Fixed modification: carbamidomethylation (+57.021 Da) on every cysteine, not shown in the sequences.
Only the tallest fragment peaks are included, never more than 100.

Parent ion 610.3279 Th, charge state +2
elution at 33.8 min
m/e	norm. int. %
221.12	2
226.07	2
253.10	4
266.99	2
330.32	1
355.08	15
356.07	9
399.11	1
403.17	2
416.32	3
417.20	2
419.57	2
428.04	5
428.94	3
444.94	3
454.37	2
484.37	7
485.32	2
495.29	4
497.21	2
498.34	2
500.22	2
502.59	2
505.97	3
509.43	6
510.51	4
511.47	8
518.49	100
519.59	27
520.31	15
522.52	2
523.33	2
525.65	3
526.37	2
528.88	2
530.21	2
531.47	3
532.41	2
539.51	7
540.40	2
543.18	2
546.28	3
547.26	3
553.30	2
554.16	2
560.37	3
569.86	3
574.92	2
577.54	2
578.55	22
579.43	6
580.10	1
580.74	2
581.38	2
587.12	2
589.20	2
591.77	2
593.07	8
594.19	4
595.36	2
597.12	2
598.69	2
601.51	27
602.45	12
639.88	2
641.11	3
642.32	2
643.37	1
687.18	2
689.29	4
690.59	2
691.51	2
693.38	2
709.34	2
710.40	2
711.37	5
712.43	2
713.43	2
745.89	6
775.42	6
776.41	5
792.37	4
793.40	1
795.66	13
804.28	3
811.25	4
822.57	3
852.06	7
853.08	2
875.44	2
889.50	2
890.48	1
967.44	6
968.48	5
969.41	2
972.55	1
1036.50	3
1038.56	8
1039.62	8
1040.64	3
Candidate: LAPQVSNKEAY
Confidence: 0.98
PTMs: none
Elemental formula: C54H86N14O18
Precursor mass error: +13.8 ppm
Cleavages seen: 4 of 10
Residues whose order the peaks leave open: L1-A2, P3-V5, S6-E9
Peaks accounted for:
253.10	y2
518.49	y9(2+)
578.55	b6-18
601.51	parent-18(2+)
711.37	y6
712.43	y6 M+1
792.37	y7-18
967.44	b9
1038.56	b10

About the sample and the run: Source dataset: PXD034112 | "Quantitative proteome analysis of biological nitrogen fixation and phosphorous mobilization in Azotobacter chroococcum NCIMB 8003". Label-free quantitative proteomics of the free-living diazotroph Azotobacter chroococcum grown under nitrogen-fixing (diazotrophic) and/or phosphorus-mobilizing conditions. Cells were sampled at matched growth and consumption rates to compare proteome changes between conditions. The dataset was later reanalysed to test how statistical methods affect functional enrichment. Conditions of this sample: organism: Azotobacter chroococcum; strain: NCIMB 8003; material: cells. For digestion, trypsin was used. Instrument: Orbitrap Fusion; fragmentation: CID. Fragments were measured at unit resolution, so match them within 0.5 m/z.